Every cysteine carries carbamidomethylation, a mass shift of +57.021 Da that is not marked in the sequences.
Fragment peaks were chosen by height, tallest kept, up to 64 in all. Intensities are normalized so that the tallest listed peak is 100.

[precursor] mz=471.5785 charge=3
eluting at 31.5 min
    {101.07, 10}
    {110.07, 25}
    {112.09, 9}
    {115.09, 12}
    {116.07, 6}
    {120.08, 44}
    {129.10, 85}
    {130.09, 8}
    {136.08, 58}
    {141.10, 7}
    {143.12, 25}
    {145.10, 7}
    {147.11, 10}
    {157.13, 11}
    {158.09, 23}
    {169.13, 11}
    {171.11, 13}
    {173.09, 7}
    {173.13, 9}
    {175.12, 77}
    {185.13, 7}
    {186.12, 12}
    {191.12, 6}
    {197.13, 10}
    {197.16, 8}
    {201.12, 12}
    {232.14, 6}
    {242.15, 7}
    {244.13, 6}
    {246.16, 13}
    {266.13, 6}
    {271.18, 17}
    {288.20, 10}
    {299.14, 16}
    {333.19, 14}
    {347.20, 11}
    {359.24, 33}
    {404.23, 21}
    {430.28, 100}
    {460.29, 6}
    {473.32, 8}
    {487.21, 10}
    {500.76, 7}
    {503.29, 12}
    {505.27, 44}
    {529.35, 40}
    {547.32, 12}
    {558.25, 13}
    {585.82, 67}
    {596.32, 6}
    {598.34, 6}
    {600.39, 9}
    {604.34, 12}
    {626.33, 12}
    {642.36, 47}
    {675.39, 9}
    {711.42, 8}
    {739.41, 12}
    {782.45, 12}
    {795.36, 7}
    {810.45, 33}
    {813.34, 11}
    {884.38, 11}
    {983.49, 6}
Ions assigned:
m/z 175.12: y1
m/z 288.20: y2
m/z 359.24: y3
m/z 430.28: y4
m/z 529.35: y5
m/z 600.39: y6
m/z 813.34: b7
m/z 884.38: b8
m/z 158.09: y1-NH3
m/z 271.18: y2-NH3
m/z 299.14: a2
m/z 242.15: internal AAV
m/z 112.09: imm(R-NH3)
m/z 136.08: imm(Y)
Assignment: YYKDGDAAVAALR
Confidence: 0.99
Competing matches: none in contention
Formula: C63H97N17O20; Calculated monoisotopic mass: 1411.7096 Da; Precursor error: +2.9 ppm; Share of listed intensity explained: 35%; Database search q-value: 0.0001; Protein match: ABC transporter substrate-binding protein (OGH68_27020, A0ABY6IFP2); Species: Streptomyces peucetius; Order not fixed by the main ion series: Y1-A7

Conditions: Sample organism: Streptomyces peucetius subsp. caesius. The protease here was trypsin. Acquired on Q Exactive HF with HCD.